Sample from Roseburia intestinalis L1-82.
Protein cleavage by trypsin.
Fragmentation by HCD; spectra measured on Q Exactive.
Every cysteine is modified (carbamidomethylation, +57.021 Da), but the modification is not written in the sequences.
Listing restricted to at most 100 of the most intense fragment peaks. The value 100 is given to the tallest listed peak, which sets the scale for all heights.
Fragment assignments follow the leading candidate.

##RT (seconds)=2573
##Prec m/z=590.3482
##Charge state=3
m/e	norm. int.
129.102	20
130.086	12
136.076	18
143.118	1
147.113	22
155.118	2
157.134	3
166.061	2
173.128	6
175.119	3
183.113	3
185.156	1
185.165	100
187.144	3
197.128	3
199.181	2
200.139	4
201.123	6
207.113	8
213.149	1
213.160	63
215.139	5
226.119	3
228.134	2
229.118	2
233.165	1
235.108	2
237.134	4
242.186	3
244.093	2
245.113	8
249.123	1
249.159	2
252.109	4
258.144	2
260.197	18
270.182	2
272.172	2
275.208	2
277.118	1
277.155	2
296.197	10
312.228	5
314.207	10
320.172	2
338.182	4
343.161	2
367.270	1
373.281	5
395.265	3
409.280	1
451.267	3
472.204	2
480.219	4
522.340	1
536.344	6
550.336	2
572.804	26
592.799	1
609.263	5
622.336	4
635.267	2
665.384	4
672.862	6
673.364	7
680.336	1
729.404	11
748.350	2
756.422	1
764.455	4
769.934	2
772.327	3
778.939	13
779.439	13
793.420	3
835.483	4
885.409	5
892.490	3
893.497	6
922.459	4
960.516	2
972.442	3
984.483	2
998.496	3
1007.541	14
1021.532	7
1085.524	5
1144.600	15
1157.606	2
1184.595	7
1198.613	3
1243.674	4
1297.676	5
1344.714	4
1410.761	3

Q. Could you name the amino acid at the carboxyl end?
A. It is lysine (K).

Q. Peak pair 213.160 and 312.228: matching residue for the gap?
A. The two peaks differ by 99.068; this matches valine (V), residue mass 99.068.

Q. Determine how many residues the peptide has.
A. The peptide is 15 residues long.

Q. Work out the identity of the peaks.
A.
ion	m/z
y1+ +K	147.11
y2+ +L	260.20
y3+ +L	373.28
y3++	187.14
y4+ +Y	536.34
y5+ +E	665.38
y6+ +V	764.46
y7+ +E	893.50
y8+ +N	1007.54
y9+ +H	1144.60
y9++	572.80
y10+ +V	1243.67
y10++	622.34
y11+ +T	1344.71
y11++	672.86
y12++ +L	729.40
y13++ +V	778.94
y14++ +L	835.48
b2+ +VL	213.16
b3+ +V	312.23
y1-H2O+	129.10
y1-NH3+	130.09
y2-H2O+	242.19
y13-H2O++	769.93
a2+	185.17
internal TV-CO	173.13
internal TV-H2O	183.11
internal LT-H2O	197.13
internal TV	201.12
internal LT	215.14
internal EV	229.12
internal VH	237.13
internal NE	244.09
internal YL-CO	249.16
internal HN	252.11
internal YL	277.16
internal VLT-H2O	296.20
internal VLT	314.21
internal TVH-H2O	320.17
internal TVH	338.18
internal NEV	343.16
internal LTVH	451.27
internal NEVE	472.20
internal VHNE	480.22
imm Y	136.08
y11++ iso1	673.36
y13++ iso1	779.44

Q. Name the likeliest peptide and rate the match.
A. VLVLTVHNEVEYLLK
Probability correct: 0.99

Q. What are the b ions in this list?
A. b2 and b3.

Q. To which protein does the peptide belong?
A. Stage 0 sporulation protein A homolog (degU, C7GCL7), residues 79 to 93.